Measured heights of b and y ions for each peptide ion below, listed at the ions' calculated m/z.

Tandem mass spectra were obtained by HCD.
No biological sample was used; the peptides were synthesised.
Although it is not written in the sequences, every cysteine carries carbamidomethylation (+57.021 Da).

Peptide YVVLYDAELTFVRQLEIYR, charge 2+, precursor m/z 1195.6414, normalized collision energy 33
> x=175.119 y=16 (y1+)
> x=263.139 y=18 (b2+)
> x=338.182 y=3 (y2+)
> x=362.207 y=15 (b3+)
> x=451.266 y=13 (y3+)
> x=475.292 y=4 (b4+)
> x=580.309 y=1 (y4+)
> x=662.872 y=1 (y10++)
> x=693.393 y=3 (y5+)
> x=719.414 y=18 (y11++)
> x=819.454 y=100 (y13++)
> x=821.452 y=6 (y6+)
> x=876.968 y=5 (y14++)
> x=953.461 y=3 (b8+)
> x=958.499 y=2 (y15++)
> x=1015.041 y=3 (y16++)
> x=1064.575 y=3 (y17++)
> x=1114.110 y=1 (y18++)

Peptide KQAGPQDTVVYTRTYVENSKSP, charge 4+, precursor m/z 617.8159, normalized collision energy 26
> x=116.071 y=31 (y1+)
> x=203.103 y=15 (y2+)
> x=305.669 y=4 (b6++)
> x=328.198 y=6 (b3+)
> x=363.182 y=7 (b7++)
> x=385.219 y=7 (b4+)
> x=413.706 y=30 (b8++)
> x=463.241 y=7 (b9++)
> x=512.775 y=5 (b10++)
> x=515.263 y=4 (y13+++)
> x=532.273 y=6 (y5+)
> x=603.316 y=4 (b16+++)
> x=610.331 y=10 (b6+)
> x=641.325 y=15 (y11++)
> x=661.315 y=5 (y6+)
> x=722.857 y=54 (y12++)
> x=725.358 y=10 (b7+)
> x=760.384 y=4 (y7+)
> x=772.391 y=100 (y13++)
> x=773.405 y=23 (b14++)
> x=785.064 y=7 (b21+++)
> x=821.925 y=21 (y14++)
> x=826.405 y=17 (b8+)
> x=872.449 y=8 (y15++)
> x=925.474 y=17 (b9+)
> x=929.963 y=7 (y16++)

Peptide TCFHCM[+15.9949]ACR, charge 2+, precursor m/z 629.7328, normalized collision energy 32
> x=175.119 y=28 (y1+)
> x=262.086 y=97 (b2+)
> x=425.659 y=76 (y6++)
> x=499.194 y=33 (y7++)
> x=546.213 y=47 (b4+)
> x=579.209 y=36 (y8++)
> x=713.253 y=100 (y5+)
> x=850.312 y=54 (y6+)
> x=997.380 y=53 (y7+)

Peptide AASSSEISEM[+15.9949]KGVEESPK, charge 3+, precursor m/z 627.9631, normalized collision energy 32
> x=143.081 y=46 (b2+)
> x=147.113 y=8 (y1+)
> x=230.114 y=12 (b3+)
> x=244.166 y=28 (y2+)
> x=331.198 y=12 (y3+)
> x=460.240 y=7 (y4+)
> x=510.755 y=8 (y9++)
> x=575.276 y=4 (y10++)
> x=589.283 y=12 (y5+)
> x=618.792 y=44 (y11++)
> x=675.334 y=29 (y12++)
> x=688.351 y=5 (y6+)
> x=739.856 y=17 (y13++)
> x=745.373 y=22 (y7+)
> x=783.372 y=45 (y14++)
> x=826.888 y=35 (y15++)
> x=870.404 y=100 (y16++)
> x=873.468 y=8 (y8+)
> x=905.922 y=12 (y17++)
> x=1020.503 y=7 (y9+)
> x=1149.546 y=3 (y10+)
> x=1236.578 y=14 (y11+)
> x=1349.662 y=3 (y12+)

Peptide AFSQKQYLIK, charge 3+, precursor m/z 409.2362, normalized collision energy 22
> x=147.113 y=7 (y1+)
> x=219.113 y=14 (b2+)
> x=260.197 y=4 (y2+)
> x=373.281 y=3 (y3+)
> x=396.753 y=3 (y6++)
> x=460.782 y=2 (y7++)
> x=504.298 y=100 (y8++)
> x=536.344 y=5 (y4+)
> x=577.832 y=32 (y9++)
> x=664.403 y=5 (y5+)
> x=690.357 y=1 (b6+)
> x=792.498 y=8 (y6+)
> x=853.420 y=1 (b7+)

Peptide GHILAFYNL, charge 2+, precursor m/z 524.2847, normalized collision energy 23
> x=132.102 y=20 (y1+)
> x=195.088 y=4 (b2+)
> x=246.145 y=34 (y2+)
> x=308.172 y=7 (b3+)
> x=320.184 y=2 (b6++)
> x=401.716 y=14 (b7++)
> x=409.208 y=8 (y3+)
> x=421.256 y=9 (b4+)
> x=458.737 y=10 (b8++)
> x=492.293 y=26 (b5+)
> x=556.277 y=3 (y4+)
> x=627.314 y=1 (y5+)
> x=639.361 y=100 (b6+)
> x=802.425 y=55 (b7+)
> x=916.468 y=34 (b8+)

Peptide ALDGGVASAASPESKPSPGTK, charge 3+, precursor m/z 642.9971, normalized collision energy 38
> x=147.113 y=17 (y1+)
> x=185.128 y=15 (b2+)
> x=248.160 y=6 (y2+)
> x=300.155 y=9 (b3+)
> x=305.182 y=5 (y3+)
> x=357.177 y=3 (b4+)
> x=401.227 y=3 (y8++)
> x=402.235 y=59 (y4+)
> x=489.267 y=9 (y5+)
> x=513.267 y=3 (b6+)
> x=514.275 y=56 (y10++)
> x=557.791 y=29 (y11++)
> x=584.304 y=2 (b7+)
> x=586.320 y=100 (y6+)
> x=593.309 y=7 (y12++)
> x=672.344 y=25 (y14++)
> x=707.862 y=3 (y15++)
> x=714.414 y=11 (y7+)
> x=742.373 y=4 (b9+)
> x=801.446 y=25 (y8+)
> x=930.489 y=9 (y9+)
> x=1027.542 y=82 (y10+)
> x=1114.574 y=33 (y11+)
> x=1185.611 y=15 (y12+)
> x=1343.680 y=17 (y14+)